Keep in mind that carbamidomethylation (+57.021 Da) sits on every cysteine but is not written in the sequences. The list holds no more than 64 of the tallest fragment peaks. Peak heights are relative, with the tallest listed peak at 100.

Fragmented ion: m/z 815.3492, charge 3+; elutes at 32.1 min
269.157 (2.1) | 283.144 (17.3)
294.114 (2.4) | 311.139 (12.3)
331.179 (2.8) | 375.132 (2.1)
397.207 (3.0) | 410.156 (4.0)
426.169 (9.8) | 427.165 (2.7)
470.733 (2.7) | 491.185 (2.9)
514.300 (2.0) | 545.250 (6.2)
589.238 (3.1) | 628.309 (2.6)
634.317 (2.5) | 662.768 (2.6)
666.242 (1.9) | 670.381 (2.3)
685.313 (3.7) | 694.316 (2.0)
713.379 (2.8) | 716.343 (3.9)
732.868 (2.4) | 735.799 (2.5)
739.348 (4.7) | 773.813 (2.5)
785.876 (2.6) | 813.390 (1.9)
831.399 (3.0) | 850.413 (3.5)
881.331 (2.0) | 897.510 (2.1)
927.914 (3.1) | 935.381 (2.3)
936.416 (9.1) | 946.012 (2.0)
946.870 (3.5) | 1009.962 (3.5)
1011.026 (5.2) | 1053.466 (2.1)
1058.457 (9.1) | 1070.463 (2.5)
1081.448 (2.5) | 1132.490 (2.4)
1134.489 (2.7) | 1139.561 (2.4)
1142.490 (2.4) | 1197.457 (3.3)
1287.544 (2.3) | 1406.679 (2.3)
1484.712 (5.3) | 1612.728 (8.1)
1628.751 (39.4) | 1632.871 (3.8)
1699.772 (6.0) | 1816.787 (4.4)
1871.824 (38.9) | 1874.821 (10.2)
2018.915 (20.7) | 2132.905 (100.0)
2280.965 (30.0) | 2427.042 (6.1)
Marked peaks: 283.144 = a2; 311.139 = b2; 426.169 = b3; 739.348 = y6; 927.914 = y18-NH3++; 936.416 = y18++; 1009.962 = y19++; 1053.466 = y9; 1058.457 = y20-H2O++; 1132.490 = y21-NH3++; 1612.728 = y15; 1699.772 = y16; 1871.824 = y18; 2018.915 = y19; 2280.965 = y21
Assignment: YFDFGDSESGSKADQAMYNSPK
Match confidence: good
Chemical formula: C106H150N26O39S | Calculated monoisotopic mass: 2443.0274 Da | Backbone bonds with an ion: 8 of 21 | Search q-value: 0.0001 | Order not shown by the fragments: G5-D6, E8-A13, D14-A16, M17-K22

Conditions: The sample was taken from Flavobacterium johnsoniae. Protease used: trypsin. Run on timsTOF Pro.